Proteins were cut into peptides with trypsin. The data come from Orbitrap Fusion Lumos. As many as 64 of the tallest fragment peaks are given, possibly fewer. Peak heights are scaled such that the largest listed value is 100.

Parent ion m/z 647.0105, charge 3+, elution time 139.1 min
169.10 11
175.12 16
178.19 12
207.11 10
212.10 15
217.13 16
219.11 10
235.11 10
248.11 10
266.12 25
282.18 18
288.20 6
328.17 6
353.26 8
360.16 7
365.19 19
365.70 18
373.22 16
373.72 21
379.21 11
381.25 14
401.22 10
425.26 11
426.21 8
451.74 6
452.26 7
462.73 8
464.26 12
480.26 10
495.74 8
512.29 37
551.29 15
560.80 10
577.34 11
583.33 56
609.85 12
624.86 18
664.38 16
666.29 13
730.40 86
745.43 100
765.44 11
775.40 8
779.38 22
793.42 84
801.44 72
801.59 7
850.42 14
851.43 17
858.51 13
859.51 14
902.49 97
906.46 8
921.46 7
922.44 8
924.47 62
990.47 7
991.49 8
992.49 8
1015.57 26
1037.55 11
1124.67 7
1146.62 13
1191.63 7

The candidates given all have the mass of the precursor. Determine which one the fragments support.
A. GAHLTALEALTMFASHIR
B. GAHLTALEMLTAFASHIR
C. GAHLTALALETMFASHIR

GAHLTALEMLTAFASHIR, listed as B. Count the b and y ions that match: 14 for A, 22 for B and 12 for C.

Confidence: high
Explained peaks: 175.12 [y1]; 288.20 [y2]; 425.26 [y3]; 512.29 [y4]; 583.33 [y5]; 730.40 [y6]; 365.70 [y6^2]; 801.44 [y7]; 401.22 [y7^2]; 902.49 [y8]; 451.74 [y8^2]; 1015.57 [y9]; 1146.62 [y10]; 266.12 [b3]; 379.21 [b4]; 480.26 [b5]; 551.29 [b6]; 664.38 [b7]; 793.42 [b8]; 924.47 [b9]; 462.73 [b9^2]; 1037.55 [b10]; 248.11 [b3-18]; 775.40 [b8-18]; 906.46 [b9-18]; 560.80 [b11-18^2]; 1191.63 [b12-18]; 219.11 [internal-AF]